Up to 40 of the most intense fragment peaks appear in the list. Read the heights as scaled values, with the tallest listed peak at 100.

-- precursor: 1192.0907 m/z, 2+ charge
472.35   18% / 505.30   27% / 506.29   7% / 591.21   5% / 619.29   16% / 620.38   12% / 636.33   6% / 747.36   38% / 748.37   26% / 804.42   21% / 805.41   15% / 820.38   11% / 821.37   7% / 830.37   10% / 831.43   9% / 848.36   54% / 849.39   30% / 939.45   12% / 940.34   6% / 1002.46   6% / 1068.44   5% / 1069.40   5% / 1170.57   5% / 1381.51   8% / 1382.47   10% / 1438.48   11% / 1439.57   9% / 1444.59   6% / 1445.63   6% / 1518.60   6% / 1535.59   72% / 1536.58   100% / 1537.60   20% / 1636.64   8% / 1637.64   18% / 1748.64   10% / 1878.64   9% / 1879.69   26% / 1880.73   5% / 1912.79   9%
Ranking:
#1 (tmt)-ELFQTPGPSEESMTDEK(tmt), probability 0.99
Modified residues: a TMT 6/10/11-plex tag on the N-terminus and a TMT 6/10/11-plex tag on K17; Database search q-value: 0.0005; Protein: Proliferation marker protein Ki-67 (MKI67, P46013); Protein positions: 1107-1123; Taxon: Homo sapiens; Residues whose order the peaks leave open: E1-L2, P8-E10, S12-D15, E16-K17
Fragment ions:
472.35   18% b2 / 505.30   27% y2 / 506.29   7% y2+i / 591.21   5% a3 / 619.29   16% b3 / 620.38   12% ? / 636.33   6% ? / 747.36   38% b4 / 748.37   26% ? / 804.42   21% ? / 805.41   15% ? / 820.38   11% a5 / 821.37   7% ? / 830.37   10% b5-H2O / 831.43   9% ? / 848.36   54% b5 / 849.39   30% b5+i / 939.45   12% y6 / 940.34   6% y6+i / 1002.46   6% b7 / 1068.44   5% y7 / 1069.40   5% ? / 1170.57   5% ? / 1381.51   8% y10 / 1382.47   10% ? / 1438.48   11% y11 / 1439.57   9% y11+i / 1444.59   6% b11 / 1445.63   6% b11+i / 1518.60   6% y12-NH3 / 1535.59   72% y12 / 1536.58   100% ? / 1537.60   20% ? / 1636.64   8% y13 / 1637.64   18% ? / 1748.64   10% ? / 1878.64   9% b15 / 1879.69   26% ? / 1880.73   5% ? / 1912.79   9% ?

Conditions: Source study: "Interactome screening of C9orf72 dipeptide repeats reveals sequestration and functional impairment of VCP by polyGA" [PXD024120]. Sample source (organism): Homo sapiens. The study maps the proximity interactomes of the five C9orf72 dipeptide repeat proteins (polyGA, polyGR, polyPR, polyPA, polyGP; 125 repeats) fused to BioID2 and overexpressed in HEK293T cells, compared with BioID2 alone. Biotinylated proteins were pulled down with streptavidin and quantified in triplicate by TMT multiplexing, and the polyGA–VCP interaction was followed up. Sample details: strain: HEK293T; material: cells; extract: streptavidin pull-down of biotinylated proteins; mixed conditions: BioID2 alone, BioID2-polyGP, -polyGA, -polyPA, -polyGR, -polyPR, pools. Protease: trypsin. Which instrument and fragmentation? Orbitrap Fusion Lumos and CID. Fragment m/z values are accurate only to about 0.5.